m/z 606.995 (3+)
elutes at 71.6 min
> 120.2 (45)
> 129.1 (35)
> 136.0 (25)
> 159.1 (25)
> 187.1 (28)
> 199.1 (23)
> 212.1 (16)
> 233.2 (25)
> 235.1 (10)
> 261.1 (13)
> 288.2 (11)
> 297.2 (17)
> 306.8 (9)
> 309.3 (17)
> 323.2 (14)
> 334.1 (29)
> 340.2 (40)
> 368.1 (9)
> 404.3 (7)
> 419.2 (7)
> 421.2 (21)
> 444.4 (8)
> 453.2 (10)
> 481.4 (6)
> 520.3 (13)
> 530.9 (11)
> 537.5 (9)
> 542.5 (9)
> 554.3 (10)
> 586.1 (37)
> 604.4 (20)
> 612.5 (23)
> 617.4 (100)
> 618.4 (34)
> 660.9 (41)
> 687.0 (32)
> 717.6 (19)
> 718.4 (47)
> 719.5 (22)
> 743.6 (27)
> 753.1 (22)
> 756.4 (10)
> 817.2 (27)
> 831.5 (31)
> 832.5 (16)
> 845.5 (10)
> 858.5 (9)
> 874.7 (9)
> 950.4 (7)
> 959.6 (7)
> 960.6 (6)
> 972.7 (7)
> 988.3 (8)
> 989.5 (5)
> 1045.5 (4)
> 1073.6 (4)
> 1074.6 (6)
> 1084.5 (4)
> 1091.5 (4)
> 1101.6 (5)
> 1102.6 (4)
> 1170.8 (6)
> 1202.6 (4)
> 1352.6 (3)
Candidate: EGQAIIFVIDSSDRLR, 99%
PTMs: none | Monoisotopic mass: 1817.9636 Da | Intensity explained: 31% | Cleavages seen: 10 of 15 | Protein: ADP-ribosylation factor-like protein 6 (ARL6, Q9H0F7) | Protein positions: 86-101
Peaks accounted for:
120.2 → imm. F
660.9 → y11++
187.1 → b2
817.2 → y14++
159.1 → a2
612.5 → b6
753.1 → y13++
604.4 → y10++
717.6 → y12++
297.2 → b3-H2O
530.9 → y9++
288.2 → y2
845.5 → y15++
368.1 → b4-H2O
858.5 → b8
542.5 → y4-NH3
306.8 → b6++
444.4 → y3

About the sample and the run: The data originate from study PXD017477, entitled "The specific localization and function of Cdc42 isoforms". The biological material was derived from Homo sapiens. The study asks whether the two splice isoforms of CDC42, the ubiquitous (CDC42u) and the brain isoform (CDC42b), bind different partners. GFP-tagged constitutively active forms of each isoform, and a GFP-only control, were expressed in HEK cells and pulled down with GFP-Trap beads. Co-precipitated proteins were identified by LC-MS/MS with 4 replicates per condition. GFP-Trap pull-down from transfected HEK cell lysates, on-bead trypsin/LysC digestion, C18 StageTip desalting; nanoLC C18 50 cm, 100 min gradient, Orbitrap Fusion with HCD and ion-trap MS/MS; Sequest HT/Proteome Discoverer search results (.msf). Sample details: strain: HEK; material: cell lysate; extract: GFP-Trap immunoprecipitation, on-bead trypsin/LysC digest; time: 2 days after transfection. Protease: trypsin. Recorded with HCD fragmentation (instrument: Orbitrap Fusion). Fragment tolerance: 0.5 m/z.